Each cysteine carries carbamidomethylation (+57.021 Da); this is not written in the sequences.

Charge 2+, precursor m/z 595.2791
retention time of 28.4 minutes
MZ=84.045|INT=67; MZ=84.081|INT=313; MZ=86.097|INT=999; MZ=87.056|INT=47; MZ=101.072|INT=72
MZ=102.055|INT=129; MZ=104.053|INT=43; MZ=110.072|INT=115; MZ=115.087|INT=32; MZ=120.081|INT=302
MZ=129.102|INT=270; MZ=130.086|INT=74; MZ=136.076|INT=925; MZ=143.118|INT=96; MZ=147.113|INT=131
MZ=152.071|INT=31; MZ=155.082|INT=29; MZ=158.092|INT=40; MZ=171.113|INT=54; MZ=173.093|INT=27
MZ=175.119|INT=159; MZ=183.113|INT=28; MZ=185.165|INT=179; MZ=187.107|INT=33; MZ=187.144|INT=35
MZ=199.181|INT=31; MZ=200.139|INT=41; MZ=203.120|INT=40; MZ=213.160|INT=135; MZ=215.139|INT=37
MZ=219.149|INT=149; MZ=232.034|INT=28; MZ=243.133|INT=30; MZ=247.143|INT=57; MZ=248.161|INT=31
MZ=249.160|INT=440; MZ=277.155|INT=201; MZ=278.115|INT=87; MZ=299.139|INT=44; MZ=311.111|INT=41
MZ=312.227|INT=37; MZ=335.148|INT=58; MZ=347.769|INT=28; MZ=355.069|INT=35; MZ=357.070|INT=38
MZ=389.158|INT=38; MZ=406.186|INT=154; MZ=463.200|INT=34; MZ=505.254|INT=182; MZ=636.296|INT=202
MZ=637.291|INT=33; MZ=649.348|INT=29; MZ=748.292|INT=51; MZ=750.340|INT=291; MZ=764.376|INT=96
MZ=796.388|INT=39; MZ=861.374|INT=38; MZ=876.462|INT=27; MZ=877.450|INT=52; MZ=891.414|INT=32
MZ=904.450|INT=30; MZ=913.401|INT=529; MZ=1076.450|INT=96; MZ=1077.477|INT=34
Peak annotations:
ion	m/z
y1 +R	175.119
y2 +C	335.148
y3 +A	406.186
y4 +V	505.254
y5 +M	636.296
y6 +N	750.340
y7 +Y	913.401
b2 +LY	277.155
y1-NH3	158.092
y3-NH3	389.158
a2	249.160
int. VA-CO	143.118
int. VA	171.113
int. YN	278.115
immonium L/I	86.097
immonium N	87.056
immonium M	104.053
immonium Y	136.076
Assignment: LYYNMVACR
Conf.: confident, 99%
Modifications: only the fixed ones
Bonds covered: 7 of 8
Organism: Anaerostipes caccae
Order not fixed by the main ion series: L1-Y2

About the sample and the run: The study covers Anaerostipes caccae and Pseudoramibacter alactolyticus. Recorded for this sample: material: cells; time: mid-exponential phase. Proteins were subjected to digestion with trypsin. Spectra were acquired by HCD fragmentation; the instrument was Q Exactive.